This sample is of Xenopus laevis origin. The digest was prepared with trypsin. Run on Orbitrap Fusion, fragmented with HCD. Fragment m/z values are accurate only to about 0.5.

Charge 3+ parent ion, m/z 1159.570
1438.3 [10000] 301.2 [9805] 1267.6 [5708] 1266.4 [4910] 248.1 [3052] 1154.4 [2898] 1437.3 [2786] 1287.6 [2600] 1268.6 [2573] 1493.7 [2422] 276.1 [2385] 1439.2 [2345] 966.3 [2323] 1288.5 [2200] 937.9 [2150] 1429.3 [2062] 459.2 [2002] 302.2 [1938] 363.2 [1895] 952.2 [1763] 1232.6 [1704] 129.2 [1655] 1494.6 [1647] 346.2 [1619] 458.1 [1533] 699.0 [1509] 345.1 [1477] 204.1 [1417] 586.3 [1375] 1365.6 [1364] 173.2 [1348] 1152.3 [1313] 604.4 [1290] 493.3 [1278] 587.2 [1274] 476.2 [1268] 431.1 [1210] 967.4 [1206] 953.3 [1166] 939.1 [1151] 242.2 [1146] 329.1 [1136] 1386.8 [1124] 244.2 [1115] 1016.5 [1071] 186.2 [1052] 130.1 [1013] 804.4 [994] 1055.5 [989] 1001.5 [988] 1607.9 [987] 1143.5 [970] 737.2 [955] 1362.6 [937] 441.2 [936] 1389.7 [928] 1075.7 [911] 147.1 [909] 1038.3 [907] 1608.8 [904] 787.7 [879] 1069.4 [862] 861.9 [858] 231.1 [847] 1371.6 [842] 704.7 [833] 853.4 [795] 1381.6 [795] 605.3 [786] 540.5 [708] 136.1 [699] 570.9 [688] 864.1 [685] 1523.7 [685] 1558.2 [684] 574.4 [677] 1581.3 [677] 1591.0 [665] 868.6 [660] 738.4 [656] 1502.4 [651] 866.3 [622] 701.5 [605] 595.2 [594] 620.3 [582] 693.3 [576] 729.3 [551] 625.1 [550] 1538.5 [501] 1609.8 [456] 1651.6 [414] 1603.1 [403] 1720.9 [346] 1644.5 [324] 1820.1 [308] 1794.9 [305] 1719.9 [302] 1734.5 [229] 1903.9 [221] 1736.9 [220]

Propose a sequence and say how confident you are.
QFSLQPNQANQEESGVLIKVPDTTDYSADPGK, very high

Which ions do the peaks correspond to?
136.1 (Y immonium); 147.1 (y1); 186.2 (y2-H2O); 204.1 (y2); 244.2 (y5++); 248.1 (a2); 276.1 (b2); 301.2 (y3); 345.1 (b3-H2O); 346.2 (b3-NH3); 363.2 (b3); 458.1 (b4-H2O); 459.2 (b4-NH3); 476.2 (b4); 586.3 (b5-H2O); 604.4 (b5); 693.3 (b12++); 701.5 (b6); 737.2 (y7); 1232.6 (y23++); 1266.4 (y12); 1267.6 (y24++); 1365.6 (y13); 1437.3 (y27++); 1493.7 (y14); 1494.6 (y14 M+1); 1719.9 (y16); 1720.9 (y16 M+1)

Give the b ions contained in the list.
b2, b3, b4, b5, b6 and b12.

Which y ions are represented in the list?
y1, y2, y3, y5, y7, y12, y13, y14, y16, y23, y24 and y27.